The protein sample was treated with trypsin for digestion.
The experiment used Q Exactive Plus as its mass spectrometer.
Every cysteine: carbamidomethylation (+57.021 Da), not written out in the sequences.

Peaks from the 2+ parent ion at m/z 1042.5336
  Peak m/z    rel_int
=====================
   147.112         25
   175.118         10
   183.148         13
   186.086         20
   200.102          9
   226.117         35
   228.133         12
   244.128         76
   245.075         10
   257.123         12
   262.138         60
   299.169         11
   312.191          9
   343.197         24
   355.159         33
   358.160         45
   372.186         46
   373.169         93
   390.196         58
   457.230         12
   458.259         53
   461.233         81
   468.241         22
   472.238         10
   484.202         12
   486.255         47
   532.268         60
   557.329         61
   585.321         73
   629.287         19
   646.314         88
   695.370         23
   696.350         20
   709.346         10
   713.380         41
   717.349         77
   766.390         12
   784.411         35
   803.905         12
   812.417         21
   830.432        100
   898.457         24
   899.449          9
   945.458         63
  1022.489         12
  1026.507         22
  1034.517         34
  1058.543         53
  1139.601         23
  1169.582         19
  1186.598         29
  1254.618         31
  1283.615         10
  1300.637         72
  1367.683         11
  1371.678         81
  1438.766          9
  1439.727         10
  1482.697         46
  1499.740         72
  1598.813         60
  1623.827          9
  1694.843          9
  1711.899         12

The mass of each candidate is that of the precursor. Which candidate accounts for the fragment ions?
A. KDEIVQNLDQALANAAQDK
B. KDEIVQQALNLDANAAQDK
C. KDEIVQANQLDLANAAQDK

Option: C; peptide: KDEIVQANQLDLANAAQDK.

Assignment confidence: very high
Assigned peaks: y1 = 147.11; int AN = 186.09; int QA = 200.10; b2-H2O = 226.12; int VQ = 228.13; b2 = 244.13; int DE = 245.08; int ANA = 257.12; y2 = 262.14; int VQA = 299.17; b3-H2O = 355.16; int DEI = 358.16; y3-H2O = 372.19; b3 = 373.17; y3 = 390.20; int DEIV = 457.23; a4 = 458.26; y4 = 461.23; b4-H2O = 468.24; b4 = 486.26; y5 = 532.27; a5 = 557.33; b5 = 585.32; y6-NH3 = 629.29; y6 = 646.31; b6-H2O = 695.37; b6-NH3 = 696.35; b6 = 713.38; y7 = 717.35; b7 = 784.41; b15-NH3²⁺ = 803.91; b15²⁺ = 812.42; y8 = 830.43; b8 = 898.46; y9 = 945.46; b9 = 1026.51; y10 = 1058.54; b10 = 1139.60; y11-NH3 = 1169.58; y11 = 1186.60; b11 = 1254.62; y12-NH3 = 1283.62; y12 = 1300.64; y13 = 1371.68; y14-NH3 = 1482.70; y14 = 1499.74; y15 = 1598.81; b15 = 1623.83; y16 = 1711.90